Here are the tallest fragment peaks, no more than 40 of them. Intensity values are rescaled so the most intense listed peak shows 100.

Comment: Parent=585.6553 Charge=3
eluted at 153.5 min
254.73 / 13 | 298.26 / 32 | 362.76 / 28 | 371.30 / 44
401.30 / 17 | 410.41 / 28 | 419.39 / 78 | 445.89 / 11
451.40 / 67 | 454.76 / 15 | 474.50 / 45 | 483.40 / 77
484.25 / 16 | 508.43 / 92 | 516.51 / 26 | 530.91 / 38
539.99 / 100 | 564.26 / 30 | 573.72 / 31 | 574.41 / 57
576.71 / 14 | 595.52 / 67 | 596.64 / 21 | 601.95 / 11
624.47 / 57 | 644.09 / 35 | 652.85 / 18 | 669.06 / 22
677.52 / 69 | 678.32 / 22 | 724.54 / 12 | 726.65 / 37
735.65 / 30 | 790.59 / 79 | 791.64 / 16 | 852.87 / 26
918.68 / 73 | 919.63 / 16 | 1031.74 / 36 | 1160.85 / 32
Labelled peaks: {"451.40": "y1 +K(tmtpro)", "508.43": "y2 +G", "254.73": "y2^2", "595.52": "y3 +S", "724.54": "y4 +E", "362.76": "y4^2", "419.39": "y5^2 +L", "483.40": "y7^2 +GA", "539.99": "y8^2 +L", "735.65": "y11^2 +DYI", "401.30": "b4", "564.26": "b5 +Y", "677.52": "b6 +I", "790.59": "b7 +L", "918.68": "b9 +GA", "1031.74": "b10 +L", "516.51": "b10^2", "1160.85": "b11 +E", "624.47": "b12^2 +S", "652.85": "b13^2 +G", "669.06": "y10-H2O^2", "644.09": "b13-H2O^2", "791.64": "b7 13C", "919.63": "b9 13C"}
Proposed peptides: {"DGLDYILGALESGK(tmtpro)": "99%"}
PTMs: a TMTpro tag on K14
Formula: C72[13C]7H128N16[15N]2O26
Bonds covered: 10 of 13
Protein's organism: Homo sapiens

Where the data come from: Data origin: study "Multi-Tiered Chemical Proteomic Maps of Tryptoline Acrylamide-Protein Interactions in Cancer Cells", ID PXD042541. The sample derives from Homo sapiens. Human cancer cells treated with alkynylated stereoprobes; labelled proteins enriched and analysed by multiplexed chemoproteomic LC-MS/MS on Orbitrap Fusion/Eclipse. The peptides result from digestion with trypsin. Ions fragmented via CID. Fragment m/z values are accurate only to about 0.5.